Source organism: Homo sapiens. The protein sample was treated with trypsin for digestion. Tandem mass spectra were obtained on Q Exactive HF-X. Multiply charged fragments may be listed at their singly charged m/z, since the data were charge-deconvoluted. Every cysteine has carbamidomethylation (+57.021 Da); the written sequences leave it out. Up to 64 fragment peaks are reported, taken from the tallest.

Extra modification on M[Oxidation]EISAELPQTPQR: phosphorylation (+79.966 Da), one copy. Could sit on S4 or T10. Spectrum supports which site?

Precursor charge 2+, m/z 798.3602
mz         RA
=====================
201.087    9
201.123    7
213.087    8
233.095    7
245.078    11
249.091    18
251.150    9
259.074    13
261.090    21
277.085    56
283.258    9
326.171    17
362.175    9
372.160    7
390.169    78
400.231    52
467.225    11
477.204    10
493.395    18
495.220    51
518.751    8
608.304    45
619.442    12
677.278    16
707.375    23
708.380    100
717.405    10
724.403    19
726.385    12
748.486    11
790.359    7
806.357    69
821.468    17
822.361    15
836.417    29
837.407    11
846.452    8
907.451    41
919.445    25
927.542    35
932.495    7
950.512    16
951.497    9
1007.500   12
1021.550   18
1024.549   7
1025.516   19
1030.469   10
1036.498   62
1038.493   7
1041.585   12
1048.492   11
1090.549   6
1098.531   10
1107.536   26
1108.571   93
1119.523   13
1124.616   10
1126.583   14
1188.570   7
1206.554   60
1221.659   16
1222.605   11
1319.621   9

b6+ at 677.278, y6+ at 806.357 and y7+ at 919.445 can be explained by T10 but not by S4. The modification sits at T10, so the peptide is M[Oxidation]EISAELPQT[Phospho]PQR.

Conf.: 99%
Peak assignments:
ion	m/z
internal AE	201.09
internal IS	201.12
b2-CH4SO+	213.09
a2+	249.09
b2-H2O+	259.07
b2+	277.09
b3-CH4SO+	326.17
a3+	362.18
b3-H2O+	372.16
b3+	390.17
y3+	400.23
b4+	477.20
b6+	677.28
y6-H3PO4+	708.38
b7+	790.36
y6+	806.36
y7-H3PO4+	821.47
y7+	919.45
y8-H3PO4+	950.51
y9-H3PO4+	1021.55
y8-H2O+	1030.47
y8+	1048.49
b10-H3PO4+	1098.53
y10-H3PO4+	1108.57
y9+	1119.52
y10+	1206.55
y11-H3PO4+	1221.66
y11+	1319.62